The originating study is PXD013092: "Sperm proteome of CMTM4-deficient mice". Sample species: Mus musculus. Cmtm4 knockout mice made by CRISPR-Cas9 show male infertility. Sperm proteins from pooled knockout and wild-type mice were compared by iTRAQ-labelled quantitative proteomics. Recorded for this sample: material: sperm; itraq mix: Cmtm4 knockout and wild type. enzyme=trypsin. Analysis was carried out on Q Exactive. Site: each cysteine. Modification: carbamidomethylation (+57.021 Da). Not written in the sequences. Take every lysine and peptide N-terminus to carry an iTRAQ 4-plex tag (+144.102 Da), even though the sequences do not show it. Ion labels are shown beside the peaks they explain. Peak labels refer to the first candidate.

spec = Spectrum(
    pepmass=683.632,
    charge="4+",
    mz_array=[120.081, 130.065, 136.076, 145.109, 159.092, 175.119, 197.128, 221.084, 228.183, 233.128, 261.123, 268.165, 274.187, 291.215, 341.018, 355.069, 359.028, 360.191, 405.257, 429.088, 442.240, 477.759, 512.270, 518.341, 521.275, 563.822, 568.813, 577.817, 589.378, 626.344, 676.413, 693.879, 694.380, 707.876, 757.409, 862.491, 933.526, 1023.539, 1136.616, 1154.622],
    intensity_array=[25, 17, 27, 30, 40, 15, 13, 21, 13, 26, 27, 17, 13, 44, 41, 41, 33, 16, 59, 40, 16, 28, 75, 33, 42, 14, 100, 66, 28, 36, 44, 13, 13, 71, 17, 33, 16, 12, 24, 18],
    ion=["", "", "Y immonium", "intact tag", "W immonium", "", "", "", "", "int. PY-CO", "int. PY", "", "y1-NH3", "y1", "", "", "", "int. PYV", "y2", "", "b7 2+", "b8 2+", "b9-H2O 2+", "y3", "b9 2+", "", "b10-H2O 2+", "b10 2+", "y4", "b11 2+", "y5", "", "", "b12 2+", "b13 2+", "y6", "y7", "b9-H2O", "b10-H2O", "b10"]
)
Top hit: SLTHTQAASLPYVALTAWSAINK [almost certain, 99%]
Modifications: only the fixed ones
Molecular formula: C119[13C]6H199N31[15N]2O35
Monoisotopic mass: 2730.4948 Da
Protein's organism: Mus musculus
Precursor neutral mass: 2730.499 Da
Order taken from the database: S1-A7, A14-T16